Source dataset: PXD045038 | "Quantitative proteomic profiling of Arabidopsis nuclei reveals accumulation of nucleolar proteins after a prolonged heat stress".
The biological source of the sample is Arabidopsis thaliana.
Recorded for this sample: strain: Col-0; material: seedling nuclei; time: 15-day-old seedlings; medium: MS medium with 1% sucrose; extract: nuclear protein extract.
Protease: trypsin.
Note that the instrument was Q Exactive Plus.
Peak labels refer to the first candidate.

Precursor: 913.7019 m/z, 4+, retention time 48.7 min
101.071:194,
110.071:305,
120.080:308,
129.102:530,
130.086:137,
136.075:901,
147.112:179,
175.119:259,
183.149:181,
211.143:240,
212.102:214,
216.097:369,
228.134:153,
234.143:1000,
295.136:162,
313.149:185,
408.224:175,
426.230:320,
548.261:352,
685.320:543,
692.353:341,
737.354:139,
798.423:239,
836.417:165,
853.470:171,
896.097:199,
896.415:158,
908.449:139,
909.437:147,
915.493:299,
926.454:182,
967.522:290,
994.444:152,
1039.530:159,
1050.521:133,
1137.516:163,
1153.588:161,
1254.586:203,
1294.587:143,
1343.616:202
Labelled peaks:
y1 +K 147.112
y2 +S 234.143
y6 548.261
y7 +H 685.320
y9 +QI 926.454
y10 +L 1039.530
y11 +N 1153.588
y24^2 1294.587
b2 +LP 211.143
b4 +NT 426.230
b8 853.470
b9 +N 967.522
y1-18 129.102
y1-17 130.086
y9-18 908.449
y21-17^2 1137.516
b4-18 408.224
a2 183.149
p-17^4 909.437
internal PN 212.102
internal NT 216.097
internal QV 228.134
internal PNT-18 295.136
internal PNT 313.149
Imm-Q 101.071
Imm-H 110.071
Imm-F 120.080
Imm-Y 136.075
ID: LPNTLSQVNPPEAAHYIDGFGNYNLQIHGAADSK
How sure: probable, 90%
Modified residues: none
Chemical formula: C162H243N45O52
Precursor error: +0.9 ppm
Intensity explained: 76%
Bonds covered: 12 of 33
Stretches of unproven order: L1-P2, N3-T4, L5-V8, P11-Y23, Q26-I27, G29-D32